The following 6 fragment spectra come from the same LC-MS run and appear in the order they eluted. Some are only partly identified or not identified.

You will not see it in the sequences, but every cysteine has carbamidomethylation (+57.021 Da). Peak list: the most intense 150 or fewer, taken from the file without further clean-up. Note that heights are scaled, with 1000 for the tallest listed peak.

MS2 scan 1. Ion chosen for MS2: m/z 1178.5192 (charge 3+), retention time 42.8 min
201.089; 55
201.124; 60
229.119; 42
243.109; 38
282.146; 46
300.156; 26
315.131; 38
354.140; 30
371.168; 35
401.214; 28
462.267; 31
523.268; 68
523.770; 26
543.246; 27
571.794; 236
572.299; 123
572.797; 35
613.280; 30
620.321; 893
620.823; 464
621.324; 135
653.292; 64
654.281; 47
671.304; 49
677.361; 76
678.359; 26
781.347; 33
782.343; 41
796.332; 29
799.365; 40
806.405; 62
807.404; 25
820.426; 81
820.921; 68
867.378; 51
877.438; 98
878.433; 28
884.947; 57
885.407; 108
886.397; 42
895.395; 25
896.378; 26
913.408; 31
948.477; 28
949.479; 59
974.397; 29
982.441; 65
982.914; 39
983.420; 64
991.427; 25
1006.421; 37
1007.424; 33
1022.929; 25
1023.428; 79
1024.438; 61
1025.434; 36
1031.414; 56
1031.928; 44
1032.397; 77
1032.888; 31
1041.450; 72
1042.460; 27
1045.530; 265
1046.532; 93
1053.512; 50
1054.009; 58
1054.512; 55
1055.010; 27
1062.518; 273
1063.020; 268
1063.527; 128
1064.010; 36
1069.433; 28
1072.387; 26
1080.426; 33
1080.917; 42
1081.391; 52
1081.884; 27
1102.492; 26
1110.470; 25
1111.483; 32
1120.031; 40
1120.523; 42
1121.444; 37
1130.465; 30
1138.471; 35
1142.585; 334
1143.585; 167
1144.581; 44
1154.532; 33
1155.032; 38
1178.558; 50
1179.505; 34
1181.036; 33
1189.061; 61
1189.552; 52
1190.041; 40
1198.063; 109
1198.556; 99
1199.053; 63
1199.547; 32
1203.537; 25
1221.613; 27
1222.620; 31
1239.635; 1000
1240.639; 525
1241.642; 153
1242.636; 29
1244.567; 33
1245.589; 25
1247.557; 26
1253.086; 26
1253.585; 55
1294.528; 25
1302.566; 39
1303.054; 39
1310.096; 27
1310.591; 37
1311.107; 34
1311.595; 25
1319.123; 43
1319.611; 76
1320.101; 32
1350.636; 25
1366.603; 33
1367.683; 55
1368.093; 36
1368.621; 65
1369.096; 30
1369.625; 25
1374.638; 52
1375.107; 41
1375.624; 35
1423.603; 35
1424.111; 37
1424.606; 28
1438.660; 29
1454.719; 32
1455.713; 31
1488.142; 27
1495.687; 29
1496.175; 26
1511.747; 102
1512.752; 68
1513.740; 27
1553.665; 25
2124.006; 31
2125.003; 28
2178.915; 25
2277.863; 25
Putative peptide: EVAENQQNQSS(ph)DPEEEKGSQPPPAAESQSSLR
Estimated confidence: 0.95
Runners-up: EVAENQQNQS(ph)SDPEEEKGSQPPPAAESQSSLR (confidence 0.05)
Positional isomers that this scan does not fully resolve.
Cleavages seen: 24 of 31
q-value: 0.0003
Organism: Homo sapiens
Labelled peaks, taking the likeliest candidate: y4 (462.267); y6 (677.361); y7 (806.405); y8 (877.438); y9 (948.477); y10 (1045.530); y10++ (523.268); y11 (1142.585); y11++ (571.794); y12 (1239.635); y12++ (620.321); y13 (1367.683); y14 (1454.719); y15 (1511.747); y16++ (820.426); y17++ (884.947); y18++ (949.479); y20 (2124.006); y20++ (1062.518); y21++ (1120.031); y22++ (1203.537); y25++ (1368.093); b2 (229.119); b3 (300.156); b5 (543.246); b6 (671.304); b7 (799.365); b8 (913.408); b9 (1041.450); y12-H2O (1221.613); y12-NH3 (1222.620); y20-H2O++ (1053.512); y22-H3PO4++ (1154.532); y23-H3PO4++ (1198.063); y24-NH3++ (1302.566); y25-H3PO4++ (1319.123); b3-H2O (282.146); b6-H2O (653.292); b6-NH3 (654.281); b7-H2O (781.347); b7-NH3 (782.343); b8-H2O (895.395); b8-NH3 (896.378); b10-H2O (1110.470); b10-NH3 (1111.483); b18-H3PO4++ (991.427); b18-H2O++ (1031.414); b20-NH3 (2277.863); b23-H3PO4++ (1244.567); a2 (201.124); a8 (885.407); int AE (201.089); int NQ (243.109); int AEN (315.131); int NQQ (371.168); int KGSQ (401.214); int PEEEK (613.280); y10++ 13C (523.770); y11++ 13C (572.299); y11++ 13C2 (572.797); y12++ 13C (620.823); y12++ 13C2 (621.324); y6 13C (678.359); y7 13C (807.404); y16++ 13C (820.921); b9 13C (1042.460); y10 13C (1046.532); y20-H2O++ 13C (1054.009); y20-H2O++ 13C2 (1054.512); y20-H2O++ 13C3 (1055.010); y20++ 13C (1063.020); y20++ 13C2 (1063.527); y21++ 13C (1120.523); y11 13C (1143.585); y11 13C2 (1144.581); y22-H3PO4++ 13C (1155.032); y23-H3PO4++ 13C (1198.556); y23-H3PO4++ 13C2 (1199.053); y23-H3PO4++ 13C3 (1199.547); y12 13C (1240.639); y12 13C2 (1241.642); y12 13C3 (1242.636); y14 13C (1455.713); y15 13C (1512.752); y20 13C (2125.003)

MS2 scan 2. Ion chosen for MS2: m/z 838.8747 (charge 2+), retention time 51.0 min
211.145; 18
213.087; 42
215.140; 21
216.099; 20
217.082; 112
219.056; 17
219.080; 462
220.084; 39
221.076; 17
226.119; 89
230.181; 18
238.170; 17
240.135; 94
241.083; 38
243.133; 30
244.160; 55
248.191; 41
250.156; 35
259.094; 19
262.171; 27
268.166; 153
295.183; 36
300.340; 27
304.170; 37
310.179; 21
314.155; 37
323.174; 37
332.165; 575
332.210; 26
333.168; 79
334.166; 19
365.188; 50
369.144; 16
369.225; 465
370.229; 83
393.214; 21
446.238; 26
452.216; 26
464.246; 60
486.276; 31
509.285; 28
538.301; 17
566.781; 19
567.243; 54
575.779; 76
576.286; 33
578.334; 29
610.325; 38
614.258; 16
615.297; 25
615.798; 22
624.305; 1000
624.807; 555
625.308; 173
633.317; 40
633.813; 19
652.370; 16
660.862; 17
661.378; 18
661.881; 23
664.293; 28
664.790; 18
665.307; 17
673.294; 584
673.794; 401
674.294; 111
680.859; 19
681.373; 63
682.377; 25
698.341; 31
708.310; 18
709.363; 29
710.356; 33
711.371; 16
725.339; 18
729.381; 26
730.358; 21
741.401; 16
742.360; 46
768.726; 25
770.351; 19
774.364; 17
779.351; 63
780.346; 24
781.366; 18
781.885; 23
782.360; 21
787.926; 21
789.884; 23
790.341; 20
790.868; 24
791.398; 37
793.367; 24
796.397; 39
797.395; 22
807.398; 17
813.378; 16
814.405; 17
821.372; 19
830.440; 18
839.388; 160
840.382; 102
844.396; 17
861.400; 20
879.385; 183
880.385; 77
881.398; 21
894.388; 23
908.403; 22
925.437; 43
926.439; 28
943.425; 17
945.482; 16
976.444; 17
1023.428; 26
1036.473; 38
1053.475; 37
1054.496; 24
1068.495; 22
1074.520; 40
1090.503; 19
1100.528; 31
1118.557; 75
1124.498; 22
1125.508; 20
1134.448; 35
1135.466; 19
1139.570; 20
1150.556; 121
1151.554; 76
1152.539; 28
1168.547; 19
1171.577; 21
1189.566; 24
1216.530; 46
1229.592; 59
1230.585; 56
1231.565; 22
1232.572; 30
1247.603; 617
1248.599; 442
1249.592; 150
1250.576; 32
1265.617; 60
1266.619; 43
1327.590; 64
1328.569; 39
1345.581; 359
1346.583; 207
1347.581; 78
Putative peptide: M(ox)ALPPQEDATAS(ph)PPR
Estimated confidence: 0.98
Cleavages seen: 5 of 14
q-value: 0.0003
Organism: Homo sapiens
Labelled peaks: y3 (369.225); y6 (708.310); y7 (779.351); y12 (1345.581); y12++ (673.294); b2 (219.080); b3 (332.165); y5-H3PO4 (509.285); y7-H3PO4 (681.373); y8-H3PO4 (796.397); y9-H3PO4 (925.437); y10-NH3 (1134.448); y11-H3PO4 (1150.556); y11-H3PO4++ (575.779); y12-H3PO4 (1247.603); y12-H3PO4++ (624.305); y12-H2O++ (664.293); b3-CH4SO (268.166); b3-H2O (314.155); b11-NH3 (1124.498); a3 (304.170); parent-H3PO4++ (789.884); int LP (211.145); int PQ (226.119); int PPQ (323.174); int PPQE (452.216); int PPQED (567.243); b2 13C (220.084); b3 13C (333.168); y3 13C (370.229); y12-H3PO4++ 13C (624.807); y12-H3PO4++ 13C2 (625.308); y12-H2O++ 13C (664.790); y12++ 13C (673.794); y12++ 13C2 (674.294); y7-H3PO4 13C (682.377); y8-H3PO4 13C (797.395); y9-H3PO4 13C (926.439); b11-NH3 13C (1125.508); y11-H3PO4 13C (1151.554); y12-H3PO4 13C (1248.599); y12-H3PO4 13C2 (1249.592); y12 13C (1346.583); y12 13C2 (1347.581)

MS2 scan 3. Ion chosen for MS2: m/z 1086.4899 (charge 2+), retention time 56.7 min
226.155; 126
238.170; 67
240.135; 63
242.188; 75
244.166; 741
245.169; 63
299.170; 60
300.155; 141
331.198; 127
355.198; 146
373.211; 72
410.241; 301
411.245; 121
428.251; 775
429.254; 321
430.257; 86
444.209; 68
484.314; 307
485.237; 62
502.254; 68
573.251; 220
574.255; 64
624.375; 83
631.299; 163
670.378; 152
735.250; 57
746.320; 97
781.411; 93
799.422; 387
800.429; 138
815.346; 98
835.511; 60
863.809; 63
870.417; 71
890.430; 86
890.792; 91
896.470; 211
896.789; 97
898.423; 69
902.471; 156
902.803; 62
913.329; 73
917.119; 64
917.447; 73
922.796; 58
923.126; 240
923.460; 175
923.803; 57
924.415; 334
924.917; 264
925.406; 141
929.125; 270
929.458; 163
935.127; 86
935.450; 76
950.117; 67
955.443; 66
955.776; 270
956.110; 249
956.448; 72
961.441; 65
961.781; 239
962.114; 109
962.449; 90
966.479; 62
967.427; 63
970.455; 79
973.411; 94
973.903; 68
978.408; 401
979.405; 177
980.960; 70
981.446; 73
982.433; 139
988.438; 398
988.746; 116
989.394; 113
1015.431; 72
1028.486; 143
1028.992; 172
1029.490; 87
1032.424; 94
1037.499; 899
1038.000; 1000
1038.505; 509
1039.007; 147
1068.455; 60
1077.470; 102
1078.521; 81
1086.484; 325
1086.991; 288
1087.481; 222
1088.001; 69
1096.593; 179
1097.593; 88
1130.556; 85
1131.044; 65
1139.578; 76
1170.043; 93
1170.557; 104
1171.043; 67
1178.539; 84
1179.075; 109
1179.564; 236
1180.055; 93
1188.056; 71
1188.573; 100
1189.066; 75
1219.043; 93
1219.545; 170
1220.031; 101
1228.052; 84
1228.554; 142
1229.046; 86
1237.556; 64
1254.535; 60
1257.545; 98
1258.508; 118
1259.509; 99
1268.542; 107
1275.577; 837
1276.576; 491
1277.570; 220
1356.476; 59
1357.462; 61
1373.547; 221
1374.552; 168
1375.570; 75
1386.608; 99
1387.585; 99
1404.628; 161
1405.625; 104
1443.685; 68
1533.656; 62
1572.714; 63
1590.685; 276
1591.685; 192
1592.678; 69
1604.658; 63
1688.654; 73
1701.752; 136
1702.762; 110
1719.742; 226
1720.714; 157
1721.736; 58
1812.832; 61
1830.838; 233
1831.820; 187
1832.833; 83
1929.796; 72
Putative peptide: LLKEGEEPTVYS(ph)DEEEPK
Estimated confidence: 0.99
Cleavages seen: 12 of 17
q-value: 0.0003
Organism: Homo sapiens
Labelled peaks: y2 (244.166); y3 (373.211); y4 (502.254); y5 (631.299); y6 (746.320); y7 (913.329); y11 (1373.547); y14 (1688.654); y16++ (973.411); b4 (484.314); b6 (670.378); b7 (799.422); b8 (896.470); b10 (1096.593); y2-H2O (226.155); y3-H2O (355.198); y7-H3PO4 (815.346); y8-H3PO4 (978.408); y10-H3PO4 (1178.539); y10-H2O (1258.508); y11-H3PO4 (1275.577); y12-H3PO4 (1404.628); y13-H3PO4 (1533.656); y14-H3PO4 (1590.685); y15-H3PO4 (1719.742); y16-H3PO4++ (924.415); y17-H3PO4++ (980.960); b7-H2O (781.411); b13-H3PO4 (1443.685); b14-H3PO4 (1572.714); b15-H3PO4 (1701.752); b16-H3PO4 (1830.838); parent-H3PO4++ (1037.499); parent-H2O++ (1077.470); parent++ (1086.484); int LK (242.188); int LKEG (428.251); int KEGE (444.209); y2 13C (245.169); int LKEG 13C (429.254); int LKEG 13C2 (430.257); b7 13C (800.429); y16-H3PO4++ 13C (924.917); y8-H3PO4 13C (979.405); parent-H3PO4++ 13C (1038.000); parent-H3PO4++ 13C2 (1038.505); parent-H3PO4++ 13C3 (1039.007); parent++ 13C (1086.991); b10 13C (1097.593); y10-H2O 13C (1259.509); y11-H3PO4 13C (1276.576); y11-H3PO4 13C2 (1277.570); y11 13C (1374.552); y12-H3PO4 13C (1405.625); y14-H3PO4 13C (1591.685); y14-H3PO4 13C2 (1592.678); b15-H3PO4 13C (1702.762)

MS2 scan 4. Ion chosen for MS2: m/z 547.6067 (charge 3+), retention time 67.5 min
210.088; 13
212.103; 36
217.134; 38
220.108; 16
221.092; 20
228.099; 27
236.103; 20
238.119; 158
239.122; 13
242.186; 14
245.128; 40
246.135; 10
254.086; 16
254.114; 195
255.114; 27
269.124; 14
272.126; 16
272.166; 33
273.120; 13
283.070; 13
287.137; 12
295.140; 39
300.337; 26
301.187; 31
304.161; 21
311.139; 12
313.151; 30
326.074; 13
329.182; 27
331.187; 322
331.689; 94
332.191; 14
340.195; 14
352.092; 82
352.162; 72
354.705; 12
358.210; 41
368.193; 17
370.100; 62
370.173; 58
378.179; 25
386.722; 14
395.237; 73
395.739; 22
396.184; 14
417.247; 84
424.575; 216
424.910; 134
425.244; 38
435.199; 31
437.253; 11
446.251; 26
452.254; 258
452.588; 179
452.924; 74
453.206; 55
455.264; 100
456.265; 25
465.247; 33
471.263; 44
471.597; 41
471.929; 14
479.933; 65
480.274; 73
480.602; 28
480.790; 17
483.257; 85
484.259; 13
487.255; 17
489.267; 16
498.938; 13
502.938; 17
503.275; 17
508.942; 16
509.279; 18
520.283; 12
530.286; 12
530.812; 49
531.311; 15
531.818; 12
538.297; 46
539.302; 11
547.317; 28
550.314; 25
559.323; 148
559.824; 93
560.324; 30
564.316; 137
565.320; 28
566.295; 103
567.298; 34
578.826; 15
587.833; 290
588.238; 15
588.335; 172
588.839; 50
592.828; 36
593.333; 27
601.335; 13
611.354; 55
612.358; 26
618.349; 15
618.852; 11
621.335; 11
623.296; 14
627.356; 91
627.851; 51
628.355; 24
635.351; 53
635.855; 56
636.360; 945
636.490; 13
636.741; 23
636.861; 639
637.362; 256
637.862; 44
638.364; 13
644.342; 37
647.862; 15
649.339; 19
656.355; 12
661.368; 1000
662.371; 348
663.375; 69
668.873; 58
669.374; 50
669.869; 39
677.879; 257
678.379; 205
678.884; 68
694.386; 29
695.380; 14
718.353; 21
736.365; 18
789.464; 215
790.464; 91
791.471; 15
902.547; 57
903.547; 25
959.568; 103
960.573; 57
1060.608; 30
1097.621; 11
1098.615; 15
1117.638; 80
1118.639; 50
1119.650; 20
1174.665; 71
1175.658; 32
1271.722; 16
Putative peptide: STT(ph)PGGTGIKPFLER
Estimated confidence: 0.75
Runners-up: S(ph)TTPGGTGIKPFLER (confidence 0.20)
Positional isomers that this scan does not fully resolve.
Organism: Homo sapiens
Labelled peaks, taking the likeliest candidate: y2 (304.161); y3 (417.247); y4 (564.316); y5 (661.368); y5++ (331.187); y6 (789.464); y6++ (395.237); y7 (902.547); y8 (959.568); y9 (1060.608); y9++ (530.812); y10 (1117.638); y10++ (559.323); y11 (1174.665); y11++ (587.833); y12 (1271.722); y12++ (636.360); y12+++ (424.575); b3 (370.100); y2-NH3 (287.137); y5-NH3 (644.342); y6-NH3++ (386.722); y10-H2O++ (550.314); y11-H2O++ (578.826); y12-H2O++ (627.356); y13-H3PO4++ (677.879); y13-NH3++ (718.353); b3-H3PO4 (272.126); b3-H2O (352.092); int PGG (212.103); int PF-CO (217.134); int IK (242.186); int PF (245.128); int GGTG (273.120); int TT(ph) (283.070); int PGGT (313.151); int GTGI (329.182); int PFL (358.210); int PGGTG (370.173); int PGGTGI (483.257); int PFLE (487.255); y5++ 13C (331.689); y5++ 13C2 (332.191); y6++ 13C (395.739); y12+++ 13C (424.910); y12+++ 13C2 (425.244); int PGGTGI 13C (484.259); y9++ 13C (531.311); y10++ 13C (559.824); y10++ 13C2 (560.324); y4 13C (565.320); y11++ 13C (588.335); y11++ 13C2 (588.839); y12++ 13C (636.861); y12++ 13C2 (637.362); y12++ 13C3 (637.862); y5 13C (662.371); y5 13C2 (663.375); y13-H3PO4++ 13C (678.379); y13-H3PO4++ 13C2 (678.884); y6 13C (790.464); y6 13C2 (791.471); y7 13C (903.547); y8 13C (960.573); y10 13C (1118.639); y10 13C2 (1119.650); y11 13C (1175.658)

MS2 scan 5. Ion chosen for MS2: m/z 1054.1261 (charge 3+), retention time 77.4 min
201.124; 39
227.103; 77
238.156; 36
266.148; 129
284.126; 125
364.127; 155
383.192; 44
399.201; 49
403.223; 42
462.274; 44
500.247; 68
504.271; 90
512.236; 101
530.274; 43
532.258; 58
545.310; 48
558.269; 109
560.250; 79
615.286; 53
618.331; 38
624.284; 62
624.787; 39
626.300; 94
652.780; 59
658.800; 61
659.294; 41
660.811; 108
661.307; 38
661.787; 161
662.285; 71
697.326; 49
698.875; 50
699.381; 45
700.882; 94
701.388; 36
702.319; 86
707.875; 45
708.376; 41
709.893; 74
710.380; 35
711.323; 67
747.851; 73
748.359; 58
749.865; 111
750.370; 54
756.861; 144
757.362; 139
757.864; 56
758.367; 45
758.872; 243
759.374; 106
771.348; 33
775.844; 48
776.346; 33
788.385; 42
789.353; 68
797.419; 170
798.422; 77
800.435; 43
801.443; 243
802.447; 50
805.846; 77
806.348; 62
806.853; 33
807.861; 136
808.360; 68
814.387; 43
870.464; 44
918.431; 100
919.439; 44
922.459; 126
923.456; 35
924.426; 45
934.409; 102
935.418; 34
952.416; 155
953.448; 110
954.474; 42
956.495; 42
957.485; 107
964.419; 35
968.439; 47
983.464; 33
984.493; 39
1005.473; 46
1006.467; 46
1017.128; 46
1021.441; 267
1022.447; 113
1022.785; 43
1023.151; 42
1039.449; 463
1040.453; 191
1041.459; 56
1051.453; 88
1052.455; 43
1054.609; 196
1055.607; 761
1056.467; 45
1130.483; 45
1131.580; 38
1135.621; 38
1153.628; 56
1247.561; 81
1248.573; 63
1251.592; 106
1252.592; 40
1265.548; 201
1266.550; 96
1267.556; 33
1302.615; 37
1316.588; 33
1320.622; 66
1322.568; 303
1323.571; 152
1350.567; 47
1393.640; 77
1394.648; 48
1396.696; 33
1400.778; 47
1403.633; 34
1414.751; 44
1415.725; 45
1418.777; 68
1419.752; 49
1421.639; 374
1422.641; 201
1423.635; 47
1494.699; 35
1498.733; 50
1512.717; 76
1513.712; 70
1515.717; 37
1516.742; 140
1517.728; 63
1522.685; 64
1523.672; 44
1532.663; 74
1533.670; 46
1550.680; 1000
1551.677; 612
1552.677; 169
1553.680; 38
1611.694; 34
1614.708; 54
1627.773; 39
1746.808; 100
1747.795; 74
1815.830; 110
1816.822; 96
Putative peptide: SLGYHGSSYSPEGVEPVS(ph)PVSS(ph)PSLTHDK
Estimated confidence: 0.95
Cleavages seen: 18 of 28
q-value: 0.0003
Organism: Homo sapiens
Labelled peaks: y3 (399.201); y4 (500.247); y7 (797.419); y8 (964.419); y9 (1051.453); y11 (1247.561); y11++ (624.284); y14++ (805.846); b2 (201.124); b5 (558.269); b6 (615.286); b7 (702.319); b8 (789.353); b9 (952.416); b10 (1039.449); b12 (1265.548); b13 (1322.568); b13++ (661.787); b14 (1421.639); b14++ (711.323); b15 (1550.680); b15++ (775.844); b17 (1746.808); y12-H3PO4 (1316.588); y12-H3PO4++ (658.800); y14-H3PO4 (1512.717); y14-H3PO4++ (756.861); b8-H2O (771.348); b9-H2O (934.409); b10-H2O (1021.441); b13-H2O++ (652.780); b14-H2O (1403.633); b15-H2O (1532.663); b18-H3PO4 (1815.830); a5 (530.274); a9 (924.426); a14 (1393.640); a15 (1522.685); int PE (227.103); int PEG (284.126); int PVS(ph) (364.127); int PEGV (383.192); int PEGVE (512.236); int PVS(ph)PV (560.250); y11++ 13C (624.787); b13++ 13C (662.285); y14-H3PO4++ 13C (757.362); y14-H3PO4++ 13C2 (757.864); y14-H3PO4++ 13C3 (758.367); b15++ 13C (776.346); y7 13C (798.422); y14++ 13C (806.348); y14++ 13C2 (806.853); b9-H2O 13C (935.418); b10-H2O 13C (1022.447); b10 13C (1040.453); b10 13C2 (1041.459); y9 13C (1052.455); y11 13C (1248.573); b12 13C (1266.550); b12 13C2 (1267.556); b13 13C (1323.571); a14 13C (1394.648); b14 13C (1422.641); b14 13C2 (1423.635); y14-H3PO4 13C (1513.712); b15-H2O 13C (1533.670); b15 13C (1551.677); b15 13C2 (1552.677); b15 13C3 (1553.680); b18-H3PO4 13C (1816.822)

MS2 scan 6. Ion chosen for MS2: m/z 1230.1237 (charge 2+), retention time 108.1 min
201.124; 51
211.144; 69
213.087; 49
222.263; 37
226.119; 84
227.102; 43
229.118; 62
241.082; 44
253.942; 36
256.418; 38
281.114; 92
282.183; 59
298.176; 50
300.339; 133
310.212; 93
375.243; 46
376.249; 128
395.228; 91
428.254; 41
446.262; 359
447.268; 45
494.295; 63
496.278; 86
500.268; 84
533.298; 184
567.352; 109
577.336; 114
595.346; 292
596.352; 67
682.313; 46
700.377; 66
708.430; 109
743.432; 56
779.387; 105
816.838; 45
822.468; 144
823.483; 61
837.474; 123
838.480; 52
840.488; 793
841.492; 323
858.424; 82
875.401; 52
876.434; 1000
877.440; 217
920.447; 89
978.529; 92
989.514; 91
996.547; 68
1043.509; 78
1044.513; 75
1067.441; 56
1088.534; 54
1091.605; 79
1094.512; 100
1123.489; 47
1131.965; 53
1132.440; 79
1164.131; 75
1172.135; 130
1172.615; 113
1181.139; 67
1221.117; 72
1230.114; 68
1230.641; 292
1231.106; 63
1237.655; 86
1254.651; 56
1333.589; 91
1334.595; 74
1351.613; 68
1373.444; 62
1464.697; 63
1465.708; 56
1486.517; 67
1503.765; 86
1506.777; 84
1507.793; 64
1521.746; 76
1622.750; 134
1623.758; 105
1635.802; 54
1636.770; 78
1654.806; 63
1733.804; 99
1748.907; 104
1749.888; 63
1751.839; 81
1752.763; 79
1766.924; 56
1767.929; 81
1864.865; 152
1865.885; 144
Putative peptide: TPSPLVLEGTIEQSS(ph)PPLSPTTK
Estimated confidence: 0.75
Runners-up: TPSPLVLEGTIEQS(ph)SPPLSPTTK (confidence 0.25)
Positional isomers that this scan does not fully resolve.
Organism: Homo sapiens
Labelled peaks, taking the likeliest candidate: y4 (446.262); y5 (533.298); y7 (743.432); y8 (840.488); y10 (1094.512); y12 (1351.613); y13 (1464.697); y15 (1622.750); b5 (496.278); b6 (595.346); b7 (708.430); b8 (837.474); b12 (1237.655); y4-H2O (428.254); y8-H2O (822.468); y10-H3PO4 (996.547); y12-H2O (1333.589); y16-H2O (1733.804); y17-H3PO4 (1766.924); b6-H2O (577.336); a6 (567.352); parent-H3PO4++ (1181.139); parent-H2O++ (1221.117); parent++ (1230.114); int LS (201.124); int PL (211.144); int SPL (298.176); int PLV (310.212); int PSPL (395.228); int PSPLV (494.295); y4 13C (447.268); b6 13C (596.352); b8 13C (838.480); y8 13C (841.492); y12-H2O 13C (1334.595); y13 13C (1465.708); y15 13C (1623.758); y17-H3PO4 13C (1767.929)

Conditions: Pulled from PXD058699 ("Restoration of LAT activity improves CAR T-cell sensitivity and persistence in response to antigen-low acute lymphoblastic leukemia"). Source organism: Homo sapiens. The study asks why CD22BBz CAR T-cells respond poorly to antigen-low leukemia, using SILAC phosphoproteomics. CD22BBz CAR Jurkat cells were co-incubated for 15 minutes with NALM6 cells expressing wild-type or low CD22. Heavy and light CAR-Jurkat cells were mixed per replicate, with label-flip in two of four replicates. Sample details: strain: Jurkat (CD22BBz CAR clone) co-incubated with NALM6; material: cells; time: 15 min co-incubation; extract: phosphopeptides (TiO2 and Fe-NTA enrichment); fraction: high pH fraction 6. Digested with trypsin. Data were collected with HCD fragmentation on Q Exactive HF-X.